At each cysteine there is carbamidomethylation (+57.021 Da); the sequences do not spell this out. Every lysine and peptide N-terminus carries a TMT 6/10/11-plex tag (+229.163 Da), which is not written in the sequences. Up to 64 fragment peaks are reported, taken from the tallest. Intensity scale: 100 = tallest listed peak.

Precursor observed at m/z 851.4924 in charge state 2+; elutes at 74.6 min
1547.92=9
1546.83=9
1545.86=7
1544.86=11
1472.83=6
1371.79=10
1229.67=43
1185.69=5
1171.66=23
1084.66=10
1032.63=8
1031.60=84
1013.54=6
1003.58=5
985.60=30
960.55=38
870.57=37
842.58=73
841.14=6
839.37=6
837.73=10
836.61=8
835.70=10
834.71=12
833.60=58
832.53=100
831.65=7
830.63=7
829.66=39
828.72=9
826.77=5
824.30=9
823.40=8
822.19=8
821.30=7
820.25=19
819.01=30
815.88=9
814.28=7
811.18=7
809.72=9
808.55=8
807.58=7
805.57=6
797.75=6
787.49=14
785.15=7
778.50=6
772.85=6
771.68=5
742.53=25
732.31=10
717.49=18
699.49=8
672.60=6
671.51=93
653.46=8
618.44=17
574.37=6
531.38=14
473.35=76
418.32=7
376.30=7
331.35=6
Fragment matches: 376.30 (y1 +K); 473.35 (y2 +P); 574.37 (y3 +T); 671.51 (y4 +P); 742.53 (y5 +A); 870.57 (y6 +Q); 985.60 (y7 +D); 1084.66 (y8 +V); 1171.66 (y9 +S); 1371.79 (y11 +SL); 331.35 (b1 +T); 418.32 (b2 +S); 531.38 (b3 +L); 618.44 (b4 +S); 717.49 (b5 +V); 832.53 (b6 +D); 960.55 (b7 +Q); 1031.60 (b8 +A); 1229.67 (b10 +PT); 653.46 (y4-H2O); 699.49 (b5-H2O); 1013.54 (b8-H2O); 1003.58 (a8); 842.58 (precursor-H2O++); 672.60 (y4 iso1); 833.60 (b6 iso1); 1032.63 (b8 iso1)
Assignment: TSLSVDQAPTPK
How sure: 0.99
Close rivals: -
Monoisotopic mass: 1700.9714 Da | Intensity explained: 70% | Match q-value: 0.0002 | From protein: Junctional cadherin 5-associated protein (JCAD, Q9P266) | Position in protein: 767-778 | Observed mass: 1700.970 Da | Residues whose order the peaks leave open: none

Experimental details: This sample is of Homo sapiens origin. Proteins were cut into peptides with trypsin. Peptides were fragmented with CID and the spectra were recorded on Orbitrap Fusion Lumos. Fragment m/z values are accurate only to about 0.5.